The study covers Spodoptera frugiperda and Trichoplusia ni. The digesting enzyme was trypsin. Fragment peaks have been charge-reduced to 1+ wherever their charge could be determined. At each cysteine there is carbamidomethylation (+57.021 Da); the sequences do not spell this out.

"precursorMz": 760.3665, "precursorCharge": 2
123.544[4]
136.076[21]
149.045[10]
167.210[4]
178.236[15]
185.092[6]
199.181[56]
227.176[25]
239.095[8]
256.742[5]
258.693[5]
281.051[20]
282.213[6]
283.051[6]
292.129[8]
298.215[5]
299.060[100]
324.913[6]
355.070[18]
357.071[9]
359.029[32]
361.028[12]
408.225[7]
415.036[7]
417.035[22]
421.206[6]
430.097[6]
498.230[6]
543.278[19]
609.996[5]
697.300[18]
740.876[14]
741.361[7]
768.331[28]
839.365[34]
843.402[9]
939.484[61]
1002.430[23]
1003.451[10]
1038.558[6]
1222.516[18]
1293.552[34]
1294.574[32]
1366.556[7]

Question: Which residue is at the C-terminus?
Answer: Lysine (K)

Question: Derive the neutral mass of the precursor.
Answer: It comes to 1518.718 Da, via (m/z − 1.00728) × 2.

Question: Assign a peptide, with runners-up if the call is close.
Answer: IIAGYYAACENFK
Match confidence: secure
Next best: none found

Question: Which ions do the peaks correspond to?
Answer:
408.225  y3
697.300  y5
768.331  y6
839.365  y7
1002.430  y8
1222.516  y10
1293.552  y11
227.176  b2
298.215  b3
199.181  a2
292.129  AGY internal
136.076  immonium Y

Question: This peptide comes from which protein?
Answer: ER membrane protein complex subunit 8/9 homolog (LOC113498052, A0A7E5VZJ6, Trichoplusia ni), residues 82 to 94.

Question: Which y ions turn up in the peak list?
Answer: y3, y5, y6, y7, y8, y10 and y11.

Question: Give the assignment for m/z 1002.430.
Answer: mz=1002.430; ion=y8; description=the last 8 residues (YAACENFK), charge 1+